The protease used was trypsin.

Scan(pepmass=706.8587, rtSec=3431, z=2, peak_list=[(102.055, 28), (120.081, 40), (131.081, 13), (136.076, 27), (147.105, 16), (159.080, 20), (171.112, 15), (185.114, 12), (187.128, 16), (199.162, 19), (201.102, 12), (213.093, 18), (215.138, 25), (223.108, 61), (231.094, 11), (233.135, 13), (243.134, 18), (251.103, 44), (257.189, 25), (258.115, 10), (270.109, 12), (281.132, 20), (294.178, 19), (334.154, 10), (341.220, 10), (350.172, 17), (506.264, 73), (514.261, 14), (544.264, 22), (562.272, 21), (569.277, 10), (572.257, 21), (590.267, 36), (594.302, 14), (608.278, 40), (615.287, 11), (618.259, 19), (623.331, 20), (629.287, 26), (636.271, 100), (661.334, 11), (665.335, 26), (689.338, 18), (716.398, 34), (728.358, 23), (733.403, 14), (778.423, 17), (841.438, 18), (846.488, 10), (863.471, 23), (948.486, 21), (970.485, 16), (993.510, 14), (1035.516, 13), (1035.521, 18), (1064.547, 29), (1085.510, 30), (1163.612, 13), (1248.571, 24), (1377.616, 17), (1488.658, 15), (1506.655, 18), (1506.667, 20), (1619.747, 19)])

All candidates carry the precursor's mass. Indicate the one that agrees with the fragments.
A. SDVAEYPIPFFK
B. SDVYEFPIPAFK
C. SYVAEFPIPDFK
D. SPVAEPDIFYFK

It is C, SYVAEFPIPDFK. b and y ions matched in the spectrum: 1 for A, 1 for B, 6 for C and 1 for D.

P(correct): 0.98
Fragment annotation: y2 = 294.178, y4 = 506.264, y6 = 716.398, y7 = 863.471, b2 = 251.103, b3 = 350.172, a2 = 223.108, Imm-E = 102.055, Imm-F = 120.081, Imm-Y = 136.076